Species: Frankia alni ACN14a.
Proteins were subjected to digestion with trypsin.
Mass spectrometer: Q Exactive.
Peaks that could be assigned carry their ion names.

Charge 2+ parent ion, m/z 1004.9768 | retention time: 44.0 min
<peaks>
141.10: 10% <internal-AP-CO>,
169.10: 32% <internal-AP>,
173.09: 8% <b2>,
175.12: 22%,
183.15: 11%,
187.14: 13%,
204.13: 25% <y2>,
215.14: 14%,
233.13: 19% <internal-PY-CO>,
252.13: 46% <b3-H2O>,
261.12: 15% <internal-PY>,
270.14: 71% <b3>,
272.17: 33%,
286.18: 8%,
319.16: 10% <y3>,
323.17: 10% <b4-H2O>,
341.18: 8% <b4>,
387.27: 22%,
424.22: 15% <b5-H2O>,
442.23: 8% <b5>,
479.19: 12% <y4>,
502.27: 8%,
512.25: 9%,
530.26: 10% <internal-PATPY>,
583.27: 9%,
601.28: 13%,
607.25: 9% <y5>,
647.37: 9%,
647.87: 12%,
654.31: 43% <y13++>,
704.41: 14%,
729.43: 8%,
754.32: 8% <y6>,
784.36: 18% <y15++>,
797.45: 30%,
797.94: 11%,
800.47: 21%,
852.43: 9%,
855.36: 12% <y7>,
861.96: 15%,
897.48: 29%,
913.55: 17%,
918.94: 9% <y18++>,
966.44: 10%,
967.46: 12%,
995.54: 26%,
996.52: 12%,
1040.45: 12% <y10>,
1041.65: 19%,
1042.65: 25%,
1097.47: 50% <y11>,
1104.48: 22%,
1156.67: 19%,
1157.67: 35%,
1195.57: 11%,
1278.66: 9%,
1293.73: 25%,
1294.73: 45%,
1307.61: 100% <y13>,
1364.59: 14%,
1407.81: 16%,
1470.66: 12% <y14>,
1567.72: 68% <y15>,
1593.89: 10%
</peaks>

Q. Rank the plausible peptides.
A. TAPATPYPIGGGATFQC(+57.02)N(+0.98)GK [near certain]

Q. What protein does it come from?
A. Amino acid ABC transporter (FRAAL3532, Q0RJY5), residues 374 to 393.

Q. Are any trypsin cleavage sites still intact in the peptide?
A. No missed sites.

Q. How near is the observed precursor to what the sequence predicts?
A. The calculated m/z is 1004.9753, so the error is +1.5 ppm.

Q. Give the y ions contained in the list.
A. y2, y3, y4, y5, y6, y7, y10, y11, y13, y14, y15 and y18.